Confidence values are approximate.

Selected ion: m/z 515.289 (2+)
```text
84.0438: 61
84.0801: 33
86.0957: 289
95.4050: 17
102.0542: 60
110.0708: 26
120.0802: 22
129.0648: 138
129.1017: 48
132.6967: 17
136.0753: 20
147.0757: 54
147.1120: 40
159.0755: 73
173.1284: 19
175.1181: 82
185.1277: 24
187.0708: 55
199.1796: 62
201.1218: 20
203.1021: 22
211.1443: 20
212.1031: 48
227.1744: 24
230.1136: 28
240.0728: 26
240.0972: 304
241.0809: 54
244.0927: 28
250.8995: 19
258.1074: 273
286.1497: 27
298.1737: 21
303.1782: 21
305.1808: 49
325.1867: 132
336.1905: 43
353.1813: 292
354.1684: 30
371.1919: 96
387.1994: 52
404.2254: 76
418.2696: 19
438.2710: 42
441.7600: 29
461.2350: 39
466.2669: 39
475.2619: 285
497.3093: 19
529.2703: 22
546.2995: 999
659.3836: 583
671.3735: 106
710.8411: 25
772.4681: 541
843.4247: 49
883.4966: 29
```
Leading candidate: EQLIAATQR
Assignment confidence: secure, 99%
Modifications: none | Formula: C43H76N14O15 | Explained intensity: 77% | Bond coverage: 7 of 8 | Organism: Toxoplasma gondii | Measured neutral mass: 1028.563 Da | Order taken from the database: E1-Q2
Assignments:
```text
84.0438: 61 (immonium E-H2O)
84.0801: 33 (unknown)
86.0957: 289 (immonium L/I)
95.4050: 17 (unknown)
102.0542: 60 (a1)
110.0708: 26 (unknown)
120.0802: 22 (unknown)
129.0648: 138 (unknown)
129.1017: 48 (unknown)
132.6967: 17 (unknown)
136.0753: 20 (unknown)
147.0757: 54 (unknown)
147.1120: 40 (unknown)
159.0755: 73 (unknown)
173.1284: 19 (unknown)
175.1181: 82 (y1)
185.1277: 24 (IA internal)
187.0708: 55 (unknown)
199.1796: 62 (LI-CO internal)
201.1218: 20 (unknown)
203.1021: 22 (unknown)
211.1443: 20 (unknown)
212.1031: 48 (unknown)
227.1744: 24 (LI internal)
230.1136: 28 (a2)
240.0728: 26 (unknown)
240.0972: 304 (b2-H2O)
241.0809: 54 (b2-NH3)
244.0927: 28 (unknown)
250.8995: 19 (unknown)
258.1074: 273 (b2)
286.1497: 27 (y2-NH3)
298.1737: 21 (unknown)
303.1782: 21 (y2)
305.1808: 49 (unknown)
325.1867: 132 (unknown)
336.1905: 43 (unknown)
353.1813: 292 (b3-H2O)
354.1684: 30 (b3-NH3)
371.1919: 96 (b3)
387.1994: 52 (y3-NH3)
404.2254: 76 (y3)
418.2696: 19 (unknown)
438.2710: 42 (unknown)
441.7600: 29 (y8-H2O++)
461.2350: 39 (unknown)
466.2669: 39 (b4-H2O)
475.2619: 285 (y4)
497.3093: 19 (unknown)
529.2703: 22 (y5-NH3)
546.2995: 999 (y5)
659.3836: 583 (y6)
671.3735: 106 (unknown)
710.8411: 25 (unknown)
772.4681: 541 (y7)
843.4247: 49 (unknown)
883.4966: 29 (y8-NH3)
```

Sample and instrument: The sample was taken from Toxoplasma gondii ME49. Conditions of this sample: strain: ME49; extract: in-gel tryptic digest. Protease: trypsin. Spectra from Orbitrap Eclipse.